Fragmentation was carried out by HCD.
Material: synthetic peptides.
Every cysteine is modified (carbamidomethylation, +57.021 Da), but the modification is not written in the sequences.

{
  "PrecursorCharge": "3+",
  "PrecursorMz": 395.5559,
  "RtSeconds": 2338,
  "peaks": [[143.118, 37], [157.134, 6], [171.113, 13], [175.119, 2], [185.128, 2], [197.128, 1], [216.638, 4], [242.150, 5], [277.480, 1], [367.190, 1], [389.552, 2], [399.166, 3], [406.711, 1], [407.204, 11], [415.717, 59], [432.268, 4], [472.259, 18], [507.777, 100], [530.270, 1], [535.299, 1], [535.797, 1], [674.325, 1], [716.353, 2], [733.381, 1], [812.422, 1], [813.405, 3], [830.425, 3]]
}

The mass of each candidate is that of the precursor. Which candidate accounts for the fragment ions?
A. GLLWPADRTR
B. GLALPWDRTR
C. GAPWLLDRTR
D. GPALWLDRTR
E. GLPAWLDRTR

GLALPWDRTR, candidate B. b and y ion matches: 5 for A, 11 for B, 3 for C, 3 for D and 5 for E.

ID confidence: near certain
Peak identities: 507.777 [y8++], 415.717 [y6++], 143.118 [a2], 472.259 [y7++], 171.113 [b2], 407.204 [y6-NH3++], 157.134 [int. LA-CO], 242.150 [b3], 216.638 [y3++], 432.268 [y3], 830.425 [y6], 813.405 [y6-NH3], 399.166 [int. PWD], 185.128 [int. LA], 389.552 [prec-H2O+++], 175.119 [y1], 716.353 [y5-NH3], 812.422 [y6-H2O], 367.190 [y5++], 530.270 [y4-NH3], 406.711 [y6-H2O++], 733.381 [y5]